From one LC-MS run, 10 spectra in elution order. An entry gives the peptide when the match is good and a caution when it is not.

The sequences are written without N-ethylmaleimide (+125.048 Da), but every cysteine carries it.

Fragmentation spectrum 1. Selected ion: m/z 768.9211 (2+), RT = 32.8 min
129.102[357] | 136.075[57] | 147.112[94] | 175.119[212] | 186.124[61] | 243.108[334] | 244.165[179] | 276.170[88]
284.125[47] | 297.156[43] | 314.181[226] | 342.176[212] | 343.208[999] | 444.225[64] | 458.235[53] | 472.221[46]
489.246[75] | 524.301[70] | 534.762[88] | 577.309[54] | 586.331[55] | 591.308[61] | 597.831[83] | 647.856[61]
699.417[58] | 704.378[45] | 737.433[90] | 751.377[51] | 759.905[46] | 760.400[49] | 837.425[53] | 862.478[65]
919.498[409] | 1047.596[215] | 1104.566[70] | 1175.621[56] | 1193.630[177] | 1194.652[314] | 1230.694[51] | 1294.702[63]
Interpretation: GANVFKGYLKDPAR selected as M+1
Probability: 99%
Order not shown by the fragments: G1-N3, P12-A13
Ion assignments: [(136.075, "Y immonium"), (175.119, "y1"), (186.124, "internal-KG"), (243.108, "b3"), (276.170, "internal-FK"), (284.125, "internal-DPA"), (314.181, "a4"), (342.176, "b4"), (343.208, "y3"), (458.235, "y4"), (472.221, "b5-NH3"), (489.246, "b5"), (524.301, "y9++"), (586.331, "y5"), (597.831, "y10++"), (699.417, "y6"), (759.905, "parent-NH3++"), (837.425, "b8"), (862.478, "y7"), (919.498, "y8"), (1047.596, "y9"), (1175.621, "b11-H2O"), (1193.630, "b11"), (1194.652, "y10")]

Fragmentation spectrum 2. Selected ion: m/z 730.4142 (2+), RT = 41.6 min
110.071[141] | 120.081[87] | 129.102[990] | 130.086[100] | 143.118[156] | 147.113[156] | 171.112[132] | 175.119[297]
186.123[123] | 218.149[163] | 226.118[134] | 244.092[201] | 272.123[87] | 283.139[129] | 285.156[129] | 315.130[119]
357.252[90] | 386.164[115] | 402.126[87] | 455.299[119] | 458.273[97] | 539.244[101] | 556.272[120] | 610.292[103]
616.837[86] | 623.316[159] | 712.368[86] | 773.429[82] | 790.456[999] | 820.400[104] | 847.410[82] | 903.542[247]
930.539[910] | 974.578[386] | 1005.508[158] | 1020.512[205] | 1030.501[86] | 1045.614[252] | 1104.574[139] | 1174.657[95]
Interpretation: GLNEAAIPNKYLR selected as M+1
Probability: 99%
Order not shown by the fragments: G1-L2, P8-L12
Ion assignments: [(143.118, "a2"), (171.112, "b2"), (175.119, "y1"), (272.123, "internal-EAA"), (285.156, "b3"), (315.130, "internal-NEA"), (386.164, "internal-NEAA"), (539.244, "b6-NH3"), (556.272, "b6"), (773.429, "y6-NH3"), (790.456, "y6"), (903.542, "y7"), (974.578, "y8"), (1045.614, "y9"), (1174.657, "y10")]

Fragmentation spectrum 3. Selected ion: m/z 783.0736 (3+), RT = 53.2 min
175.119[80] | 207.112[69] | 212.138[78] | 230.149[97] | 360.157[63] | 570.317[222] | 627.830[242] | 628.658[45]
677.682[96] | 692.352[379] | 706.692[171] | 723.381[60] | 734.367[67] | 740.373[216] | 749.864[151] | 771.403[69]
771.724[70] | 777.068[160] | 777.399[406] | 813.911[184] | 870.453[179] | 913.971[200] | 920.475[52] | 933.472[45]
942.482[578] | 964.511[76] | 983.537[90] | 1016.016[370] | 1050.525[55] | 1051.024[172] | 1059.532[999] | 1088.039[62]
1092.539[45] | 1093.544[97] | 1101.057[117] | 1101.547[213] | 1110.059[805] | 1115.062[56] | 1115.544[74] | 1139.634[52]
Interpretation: no confident match

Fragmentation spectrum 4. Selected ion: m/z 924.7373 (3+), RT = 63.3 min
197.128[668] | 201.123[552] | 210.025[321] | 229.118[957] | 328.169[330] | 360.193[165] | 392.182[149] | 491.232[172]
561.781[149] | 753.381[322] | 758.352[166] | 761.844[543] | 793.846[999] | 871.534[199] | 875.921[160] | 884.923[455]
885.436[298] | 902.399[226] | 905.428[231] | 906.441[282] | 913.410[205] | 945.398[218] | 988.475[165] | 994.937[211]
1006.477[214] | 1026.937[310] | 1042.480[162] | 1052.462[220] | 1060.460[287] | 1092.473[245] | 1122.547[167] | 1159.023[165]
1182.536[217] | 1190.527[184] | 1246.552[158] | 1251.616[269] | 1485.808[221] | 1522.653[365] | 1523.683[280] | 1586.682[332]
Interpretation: VEYPVMYSTDPENGHM(+15.99)FNCIQR selected as M+1
Probability: 90%
Order not shown by the fragments: V1-E2, P4-M6, S8-D10, P11-N13, G14-H15, N18-R22
Ion assignments: [(201.123, "a2"), (229.118, "b2"), (328.169, "internal-PVM"), (360.193, "internal-YPV"), (392.182, "b3"), (491.232, "internal-YPVM"), (758.352, "y5"), (761.844, "y12-CH4SO++"), (793.846, "y12++"), (905.428, "y6"), (945.398, "y15++"), (1026.937, "y16++"), (1052.462, "y7"), (1246.552, "y9"), (1586.682, "y12")]

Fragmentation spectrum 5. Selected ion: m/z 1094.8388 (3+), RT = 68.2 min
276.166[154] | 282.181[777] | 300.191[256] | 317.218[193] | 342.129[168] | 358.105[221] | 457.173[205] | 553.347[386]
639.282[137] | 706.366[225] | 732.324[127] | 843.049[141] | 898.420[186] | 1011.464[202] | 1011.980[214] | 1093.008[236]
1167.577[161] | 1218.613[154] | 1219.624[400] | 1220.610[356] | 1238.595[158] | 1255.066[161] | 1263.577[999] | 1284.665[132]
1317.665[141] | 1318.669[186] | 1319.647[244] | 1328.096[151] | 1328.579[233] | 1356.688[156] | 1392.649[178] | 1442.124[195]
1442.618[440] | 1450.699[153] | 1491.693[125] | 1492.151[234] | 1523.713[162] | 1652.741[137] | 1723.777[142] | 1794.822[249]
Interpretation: VTVVCEPEDYGAVAAEMQGSGNKDTSLETR selected as M+1
Probability: 90%
Order not shown by the fragments: V1-V3, P7-D9, G11-V13, Q18-D24, T25-E28, T29-R30
Ion assignments: [(276.166, "y2"), (282.181, "b3-H2O"), (300.191, "b3"), (342.129, "internal-PED"), (358.105, "internal-CE"), (457.173, "internal-VCE"), (706.366, "y6"), (1011.464, "y20++"), (1093.008, "y21++"), (1255.066, "y24-NH3++"), (1263.577, "y24++"), (1328.096, "y25++"), (1392.649, "y13"), (1442.124, "y26++"), (1442.618, "y26++ isotope"), (1523.713, "y14"), (1652.741, "y15"), (1723.777, "y16"), (1794.822, "y17")]

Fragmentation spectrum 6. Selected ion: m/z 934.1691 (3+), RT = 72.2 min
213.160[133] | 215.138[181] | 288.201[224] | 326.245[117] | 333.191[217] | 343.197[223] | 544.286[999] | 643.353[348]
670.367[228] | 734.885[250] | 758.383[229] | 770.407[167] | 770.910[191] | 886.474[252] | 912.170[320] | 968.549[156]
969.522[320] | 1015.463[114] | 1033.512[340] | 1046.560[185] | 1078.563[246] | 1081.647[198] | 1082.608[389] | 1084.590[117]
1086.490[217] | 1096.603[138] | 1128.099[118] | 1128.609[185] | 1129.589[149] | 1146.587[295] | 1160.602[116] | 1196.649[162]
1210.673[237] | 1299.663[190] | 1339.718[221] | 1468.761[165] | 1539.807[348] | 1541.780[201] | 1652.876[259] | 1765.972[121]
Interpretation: TLQILRENLEEEAIIM(+15.99)KDVPNWK selected as M+2
Probability: 99%
Order not shown by the fragments: T1-L2, I4-N8, P20-N21, W22-K23
Ion assignments: [(215.138, "b2"), (333.191, "y2"), (343.197, "b3"), (544.286, "y4"), (643.353, "y5"), (670.367, "b11++"), (734.885, "b12++"), (758.383, "y6"), (770.407, "b13++"), (770.910, "b13++ isotope"), (886.474, "y7"), (968.549, "b8"), (1033.512, "y8"), (1078.563, "b18++"), (1081.647, "b9"), (1128.099, "b19++"), (1128.609, "b19++ isotope"), (1146.587, "y9"), (1210.673, "b10"), (1339.718, "b11"), (1468.761, "b12"), (1539.807, "b13"), (1652.876, "b14"), (1765.972, "b15")]

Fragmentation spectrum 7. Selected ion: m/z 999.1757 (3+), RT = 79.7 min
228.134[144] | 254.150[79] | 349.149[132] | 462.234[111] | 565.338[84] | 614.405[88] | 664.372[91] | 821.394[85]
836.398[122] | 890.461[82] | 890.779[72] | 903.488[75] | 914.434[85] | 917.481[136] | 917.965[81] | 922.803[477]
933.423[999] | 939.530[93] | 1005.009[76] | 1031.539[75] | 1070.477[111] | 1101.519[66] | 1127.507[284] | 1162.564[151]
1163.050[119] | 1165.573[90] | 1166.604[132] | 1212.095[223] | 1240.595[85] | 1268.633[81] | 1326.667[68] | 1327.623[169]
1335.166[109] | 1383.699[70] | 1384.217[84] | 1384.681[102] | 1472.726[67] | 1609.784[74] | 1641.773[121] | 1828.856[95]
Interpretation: VGAPPLEKFNIWGGSLSLGHPFGATGCR selected as M+2
Probability: 90%
Order not shown by the fragments: V1-A3, P5-E7, N10-I11, G13-L16, P21-R28
Ion assignments: [(228.134, "b3"), (565.338, "internal-PPLEK"), (664.372, "b7"), (821.394, "y16++"), (914.434, "y17++"), (922.803, "y25+++"), (933.423, "y8"), (939.530, "b9"), (1070.477, "y9"), (1101.519, "y20++"), (1127.507, "y10"), (1165.573, "y21++"), (1240.595, "y11"), (1326.667, "y24-NH3++"), (1327.623, "y12"), (1335.166, "y24++"), (1383.699, "y25++"), (1641.773, "y16")]

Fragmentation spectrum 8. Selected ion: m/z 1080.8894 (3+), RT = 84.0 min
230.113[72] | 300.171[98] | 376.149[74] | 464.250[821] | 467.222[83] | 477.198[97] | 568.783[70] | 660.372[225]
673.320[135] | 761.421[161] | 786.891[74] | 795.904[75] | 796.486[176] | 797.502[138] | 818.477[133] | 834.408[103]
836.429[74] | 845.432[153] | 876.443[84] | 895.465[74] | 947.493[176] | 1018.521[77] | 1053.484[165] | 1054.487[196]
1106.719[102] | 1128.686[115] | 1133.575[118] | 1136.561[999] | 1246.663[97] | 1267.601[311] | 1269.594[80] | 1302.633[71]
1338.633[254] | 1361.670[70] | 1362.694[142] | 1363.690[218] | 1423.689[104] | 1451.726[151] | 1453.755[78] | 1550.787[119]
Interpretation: VEHTPNGVLWLDTQVVLAMPYDTPVPGYK selected as M+1
Probability: 99%
Order not shown by the fragments: V1-T4, P5-V8, T13-Q14, P20-Y21, P24-V25, P26-K29
Ion assignments: [(230.113, "internal-TQ"), (300.171, "internal-LW"), (376.149, "internal-PYD"), (464.250, "y4"), (467.222, "b4"), (477.198, "internal-PYDT"), (568.783, "y10++"), (660.372, "y6"), (673.320, "internal-PYDTPV"), (761.421, "y7"), (786.891, "b14-H2O++"), (795.904, "b14++"), (834.408, "b8"), (836.429, "b15-H2O++"), (845.432, "b15++"), (876.443, "y8"), (947.493, "b9"), (1133.575, "b10"), (1136.561, "y10"), (1246.663, "b11"), (1267.601, "y11"), (1338.633, "y12"), (1361.670, "b12"), (1451.726, "y13"), (1550.787, "y14")]

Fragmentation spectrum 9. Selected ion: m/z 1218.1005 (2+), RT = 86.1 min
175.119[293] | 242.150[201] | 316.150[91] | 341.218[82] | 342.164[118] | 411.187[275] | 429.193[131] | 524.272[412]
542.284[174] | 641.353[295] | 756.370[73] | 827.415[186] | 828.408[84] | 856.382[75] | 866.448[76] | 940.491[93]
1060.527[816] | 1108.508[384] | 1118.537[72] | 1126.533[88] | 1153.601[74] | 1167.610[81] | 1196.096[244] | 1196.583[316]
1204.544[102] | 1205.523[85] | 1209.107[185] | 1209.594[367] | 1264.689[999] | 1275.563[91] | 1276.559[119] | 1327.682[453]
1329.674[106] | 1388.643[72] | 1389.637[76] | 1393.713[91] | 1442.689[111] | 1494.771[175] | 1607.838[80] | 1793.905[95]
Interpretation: TVDIGVVSAEDALNYGFSGVMLR + a sodium ion in place of a proton (+21.982 Da) (site open)
Probability: 40%
Ion assignments: [(175.119, "y1"), (316.150, "b3"), (866.448, "y8"), (1060.527, "y20++"), (1108.508, "b11"), (1126.533, "y10-NH3"), (1209.107, "parent-H2O++"), (1209.594, "parent-NH3++"), (1327.682, "y12"), (1388.643, "b14-H2O"), (1389.637, "b14-NH3"), (1442.689, "y13")]

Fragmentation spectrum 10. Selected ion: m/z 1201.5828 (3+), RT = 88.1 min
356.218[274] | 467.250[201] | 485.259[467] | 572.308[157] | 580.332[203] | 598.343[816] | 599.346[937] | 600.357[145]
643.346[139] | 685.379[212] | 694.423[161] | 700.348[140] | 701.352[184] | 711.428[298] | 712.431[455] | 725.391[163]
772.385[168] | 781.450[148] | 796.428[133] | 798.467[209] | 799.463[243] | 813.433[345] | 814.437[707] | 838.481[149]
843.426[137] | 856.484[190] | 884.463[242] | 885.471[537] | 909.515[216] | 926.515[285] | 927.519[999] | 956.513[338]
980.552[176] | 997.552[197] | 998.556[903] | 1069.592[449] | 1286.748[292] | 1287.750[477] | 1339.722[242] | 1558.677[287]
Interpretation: SDLRPGSTIEAVLPIMSQFPEIETCVECSAK selected as M+2
Probability: 55%
Lower-ranked matches: GSRNWIGCVEASLCLEHFGGPQGRLYHLPR (prob. 15%)
More than one peptide fits the precursor and some of the fragments.
Ion assignments (best match): [(884.463, "b17++"), (1339.722, "b13"), (1558.677, "y12")]

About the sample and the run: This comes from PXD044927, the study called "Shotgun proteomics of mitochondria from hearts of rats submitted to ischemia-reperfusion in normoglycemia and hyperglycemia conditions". The sample was prepared from Rattus norvegicus. Experimental condition: material: cardiac mitochondria; treatment: ex vivo ischemia-reperfusion; medium: hyperglycemic Krebs-Henseleit buffer. Protein cleavage by trypsin. For these measurements the instrument was Q Exactive HF.